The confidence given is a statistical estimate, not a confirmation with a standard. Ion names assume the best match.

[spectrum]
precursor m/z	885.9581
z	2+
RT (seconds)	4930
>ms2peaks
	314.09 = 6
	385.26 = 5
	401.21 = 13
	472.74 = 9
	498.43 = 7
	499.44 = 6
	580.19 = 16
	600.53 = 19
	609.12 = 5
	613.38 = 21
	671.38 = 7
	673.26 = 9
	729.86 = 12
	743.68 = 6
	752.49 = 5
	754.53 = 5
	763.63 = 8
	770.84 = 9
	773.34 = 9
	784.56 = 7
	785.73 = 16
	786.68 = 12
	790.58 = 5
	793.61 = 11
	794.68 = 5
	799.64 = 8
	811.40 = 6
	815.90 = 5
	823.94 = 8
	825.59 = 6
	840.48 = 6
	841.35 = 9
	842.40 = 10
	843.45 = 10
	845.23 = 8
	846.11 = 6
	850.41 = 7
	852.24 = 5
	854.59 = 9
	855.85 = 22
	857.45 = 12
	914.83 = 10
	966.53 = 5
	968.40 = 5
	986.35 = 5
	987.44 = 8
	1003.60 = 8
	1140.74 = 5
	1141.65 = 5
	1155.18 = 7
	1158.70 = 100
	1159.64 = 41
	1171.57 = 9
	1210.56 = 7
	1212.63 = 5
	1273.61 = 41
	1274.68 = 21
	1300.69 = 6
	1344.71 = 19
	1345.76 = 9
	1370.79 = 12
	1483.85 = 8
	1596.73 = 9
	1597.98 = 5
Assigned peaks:
  401.21 y3 +LIR
  600.53 y6 +GAA
  671.38 y7 +A
  914.83 y9 +EN
  1158.70 y11 +PM[Oxidation]
  580.19 y11^2
  1273.61 y12 +D
  1344.71 y13 +A
  673.26 y13^2
  729.86 y14^2 +L
  850.41 y16^2 +IE
  314.09 b3 +AIE
  498.43 b5 +LA
  613.38 b6 +D
  857.45 b8 +PM[Oxidation]
  986.35 b9 +E
  1171.57 b11 +NA
  1370.79 b14 +GAA
  1483.85 b15 +L
  1596.73 b16 +I
  1140.74 y11-H2O
  1141.65 y11-NH3
  968.40 b9-H2O
  1210.56 b12-H2O
  1159.64 y11+i
  1274.68 y12+i
  1345.76 y13+i
Suggested sequence: AIELADPM[Oxidation]ENAGAALIR
Confidence: very strong
Modified residues: oxidation on M8 | Chemical formula: C75H127N21O26S | Precursor mass error: +2.0 ppm | Cleavages seen: 12 of 16 | Residues whose order the peaks leave open: I2-E3, P7-M8, G12-A14

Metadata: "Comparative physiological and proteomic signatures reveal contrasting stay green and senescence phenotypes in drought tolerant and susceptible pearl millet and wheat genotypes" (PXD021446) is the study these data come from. The study covers Triticum aestivum and [Pennisetum] glaucum subsp. monodii. The sample: extract: total protein, SDS-PAGE pre-fractionated, in-gel tryptic digest. For digestion, trypsin was used. Fragmentation by CID; spectra measured on LTQ Orbitrap Elite. MS2 resolution: low (0.5 m/z tolerance).